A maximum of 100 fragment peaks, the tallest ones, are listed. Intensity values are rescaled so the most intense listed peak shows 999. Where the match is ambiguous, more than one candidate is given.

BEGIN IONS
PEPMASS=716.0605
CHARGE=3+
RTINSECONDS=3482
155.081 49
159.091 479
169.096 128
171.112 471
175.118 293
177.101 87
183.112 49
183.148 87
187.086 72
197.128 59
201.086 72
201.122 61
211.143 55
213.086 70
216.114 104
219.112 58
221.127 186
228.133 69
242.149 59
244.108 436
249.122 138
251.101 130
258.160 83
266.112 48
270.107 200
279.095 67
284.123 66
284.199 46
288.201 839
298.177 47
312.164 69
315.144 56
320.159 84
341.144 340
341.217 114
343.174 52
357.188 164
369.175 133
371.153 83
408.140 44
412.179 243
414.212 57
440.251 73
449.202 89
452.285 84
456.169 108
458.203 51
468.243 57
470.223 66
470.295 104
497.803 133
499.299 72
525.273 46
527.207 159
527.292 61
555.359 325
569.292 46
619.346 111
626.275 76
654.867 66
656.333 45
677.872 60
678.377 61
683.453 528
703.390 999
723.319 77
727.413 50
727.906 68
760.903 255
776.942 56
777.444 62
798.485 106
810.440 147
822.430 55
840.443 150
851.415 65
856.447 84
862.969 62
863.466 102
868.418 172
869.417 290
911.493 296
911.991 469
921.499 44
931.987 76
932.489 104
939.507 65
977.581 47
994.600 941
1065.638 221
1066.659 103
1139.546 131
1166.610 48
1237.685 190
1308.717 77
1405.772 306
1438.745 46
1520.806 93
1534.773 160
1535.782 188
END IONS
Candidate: AVIGWVDPAD(cam)APVDKPGLLR
Match confidence: 0.90
Close rivals: -
Mods: carbamidomethylation on D10
Elemental formula: C98H156N26O28
Calculated mass: 2145.1582 Da
Mass error: +0.7 ppm
Matched intensity: 61%
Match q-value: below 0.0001
Source protein: Uncharacterized protein (PTTT1_LOCUS39300, A0A8J9SEX7)
Residues: 97-116
Stretches of unproven order: A1-V2, P12-V13, P16-L18
Interpreted peaks:
| m/z | ion |
|---|---|
| 155.081 | internal PG |
| 159.091 | immonium W |
| 169.096 | internal PA |
| 171.112 | b2 |
| 175.118 | y1 |
| 197.128 | internal PV |
| 213.086 | internal DP |
| 216.114 | internal GW-CO |
| 244.108 | internal GW |
| 284.123 | internal DPA |
| 284.199 | b3 |
| 288.201 | y2 |
| 341.144 | internal PAD(cam) |
| 341.217 | b4 |
| 343.174 | internal GWV |
| 357.188 | internal IGW |
| 412.179 | internal PAD(cam)A |
| 440.251 | internal PVDK |
| 456.169 | internal DPAD(cam) |
| 458.203 | internal GWVD |
| 497.803 | y9^2 |
| 499.299 | a5 |
| 527.292 | b5 |
| 555.359 | y5 |
| 619.346 | y11^2 |
| 654.867 | y12^2 |
| 683.453 | y6 |
| 703.390 | y13^2 |
| 760.903 | y14^2 |
| 798.485 | y7 |
| 810.440 | y15^2 |
| 931.987 | y17^2 |
| 932.489 | y17^2+i |
| 977.581 | y9-NH3 |
| 994.600 | y9 |
| 1065.638 | y10 |
| 1237.685 | y11 |
| 1308.717 | y12 |
| 1405.772 | y13 |
| 1520.806 | y14 |

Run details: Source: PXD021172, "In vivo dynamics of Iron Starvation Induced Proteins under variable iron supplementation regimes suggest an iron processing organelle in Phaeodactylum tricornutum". The sample originates from Phaeodactylum tricornutum. Digestion enzyme: trypsin. Measurements were performed with Q Exactive Plus as the instrument.